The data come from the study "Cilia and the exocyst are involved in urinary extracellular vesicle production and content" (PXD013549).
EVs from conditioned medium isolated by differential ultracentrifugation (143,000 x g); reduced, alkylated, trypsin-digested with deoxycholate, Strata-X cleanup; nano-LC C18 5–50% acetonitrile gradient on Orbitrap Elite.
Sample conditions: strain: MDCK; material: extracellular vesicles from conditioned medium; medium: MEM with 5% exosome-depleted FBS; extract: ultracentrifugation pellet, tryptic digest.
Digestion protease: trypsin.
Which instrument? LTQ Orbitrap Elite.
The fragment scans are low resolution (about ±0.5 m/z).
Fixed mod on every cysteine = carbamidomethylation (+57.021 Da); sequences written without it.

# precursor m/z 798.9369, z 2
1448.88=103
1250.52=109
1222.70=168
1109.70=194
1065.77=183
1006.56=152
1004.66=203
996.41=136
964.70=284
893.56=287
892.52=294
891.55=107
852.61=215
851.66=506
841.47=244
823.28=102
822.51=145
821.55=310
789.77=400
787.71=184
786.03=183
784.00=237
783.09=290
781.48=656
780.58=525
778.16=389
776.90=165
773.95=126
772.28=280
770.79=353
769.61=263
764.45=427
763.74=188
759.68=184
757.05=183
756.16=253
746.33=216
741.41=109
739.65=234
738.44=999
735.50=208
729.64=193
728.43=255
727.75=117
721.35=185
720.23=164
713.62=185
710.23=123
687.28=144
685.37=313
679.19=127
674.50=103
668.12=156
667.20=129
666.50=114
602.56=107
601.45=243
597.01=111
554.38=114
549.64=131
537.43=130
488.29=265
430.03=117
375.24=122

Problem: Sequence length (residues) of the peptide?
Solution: It has 14 residues.

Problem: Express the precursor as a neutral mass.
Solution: 1595.859 Da; that is (m/z − 1.00728) times 2.

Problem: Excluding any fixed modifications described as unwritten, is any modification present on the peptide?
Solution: None to report.

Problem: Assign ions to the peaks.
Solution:
* 375.24 = y3+
* 488.29 = y4+
* 601.45 = y5+
* 738.44 = y6+
* 851.66 = y7+
* 964.70 = y8+
* 1065.77 = y9+
* 770.79 = y13++
* 746.33 = b7+
* 996.41 = b9+
* 1109.70 = b10+
* 1222.70 = b11+
* 728.43 = b7-H2O+
* 841.47 = b8-H2O+
* 789.77 = p-H2O++
* 602.56 = y5+ iso1
* 852.61 = y7+ iso1

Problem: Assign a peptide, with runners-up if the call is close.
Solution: GTDEETLIHIIVTR
Certainty: very high, 99%
Other candidates: none found

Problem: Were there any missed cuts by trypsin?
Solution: Zero.

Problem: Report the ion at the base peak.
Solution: For m/z 738.44, the assignment is y6+: the last 6 residues (HIIVTR), charge 1+.

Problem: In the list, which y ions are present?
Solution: y3, y4, y5, y6, y7, y8, y9 and y13.